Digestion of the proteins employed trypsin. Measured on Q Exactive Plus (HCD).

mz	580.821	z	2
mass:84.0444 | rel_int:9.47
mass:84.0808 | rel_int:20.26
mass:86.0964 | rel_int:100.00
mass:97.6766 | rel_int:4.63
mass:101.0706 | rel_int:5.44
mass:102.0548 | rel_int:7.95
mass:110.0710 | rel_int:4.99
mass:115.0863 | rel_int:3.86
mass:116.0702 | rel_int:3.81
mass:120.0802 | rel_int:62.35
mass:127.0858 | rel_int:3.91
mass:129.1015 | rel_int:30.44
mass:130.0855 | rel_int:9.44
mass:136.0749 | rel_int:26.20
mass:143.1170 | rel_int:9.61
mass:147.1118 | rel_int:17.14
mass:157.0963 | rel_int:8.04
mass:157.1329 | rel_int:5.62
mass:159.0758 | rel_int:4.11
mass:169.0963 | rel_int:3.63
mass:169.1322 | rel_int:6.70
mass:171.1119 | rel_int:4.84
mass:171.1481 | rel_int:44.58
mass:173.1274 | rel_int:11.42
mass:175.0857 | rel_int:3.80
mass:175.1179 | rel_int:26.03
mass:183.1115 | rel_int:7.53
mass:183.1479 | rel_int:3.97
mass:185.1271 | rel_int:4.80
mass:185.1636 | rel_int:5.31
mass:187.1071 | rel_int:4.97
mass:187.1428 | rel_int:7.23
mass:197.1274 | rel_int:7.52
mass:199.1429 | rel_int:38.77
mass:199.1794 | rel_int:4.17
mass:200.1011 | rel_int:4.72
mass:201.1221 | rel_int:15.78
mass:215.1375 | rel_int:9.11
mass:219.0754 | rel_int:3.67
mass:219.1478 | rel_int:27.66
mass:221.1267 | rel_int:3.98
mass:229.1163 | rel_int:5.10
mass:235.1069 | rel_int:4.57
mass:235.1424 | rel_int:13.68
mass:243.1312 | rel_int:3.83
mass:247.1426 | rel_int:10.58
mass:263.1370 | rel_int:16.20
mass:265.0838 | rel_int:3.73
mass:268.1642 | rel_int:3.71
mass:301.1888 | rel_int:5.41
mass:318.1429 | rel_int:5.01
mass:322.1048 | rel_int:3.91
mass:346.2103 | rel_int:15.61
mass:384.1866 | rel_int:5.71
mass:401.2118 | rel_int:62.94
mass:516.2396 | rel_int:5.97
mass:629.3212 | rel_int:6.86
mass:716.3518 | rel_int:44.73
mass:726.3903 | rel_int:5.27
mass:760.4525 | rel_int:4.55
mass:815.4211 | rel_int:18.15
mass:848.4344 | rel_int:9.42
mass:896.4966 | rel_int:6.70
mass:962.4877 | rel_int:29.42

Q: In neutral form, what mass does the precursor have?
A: The expression (m/z − 1.00728) × 2 evaluates to 1159.627 Da.

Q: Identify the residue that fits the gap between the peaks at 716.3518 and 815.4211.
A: It works out to 99.0693, which fits valine (V) (residue mass 99.0684).

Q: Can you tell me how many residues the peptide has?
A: Residue count: 10.

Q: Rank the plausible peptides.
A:
* VVFVSIDPER (99%)

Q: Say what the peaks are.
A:
84.0444,immonium E-H2O
86.0964,immonium L/I
102.0548,immonium E
120.0802,immonium F
169.0963,int VS-H2O
171.1481,a2
173.1274,int SI-CO
175.1179,y1
183.1115,int SI-H2O
187.1071,int VS
199.1429,b2
201.1221,int SI
219.1478,int VF-CO
229.1163,int ID
247.1426,int VF
346.2103,b3
384.1866,y3-NH3
401.2118,y3
516.2396,y4
629.3212,y5
716.3518,y6
815.4211,y7
962.4877,y8

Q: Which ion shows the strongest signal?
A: For m/z 86.0964, the assignment is immonium L/I: the immonium ion of leucine or isoleucine.

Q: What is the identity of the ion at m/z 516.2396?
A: The peak at m/z 516.2396 comes from y4, that is, the last 4 residues (DPER), charge 1+.

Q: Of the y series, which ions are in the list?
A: y1, y3, y4, y5, y6, y7 and y8.

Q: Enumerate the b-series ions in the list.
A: b2 and b3.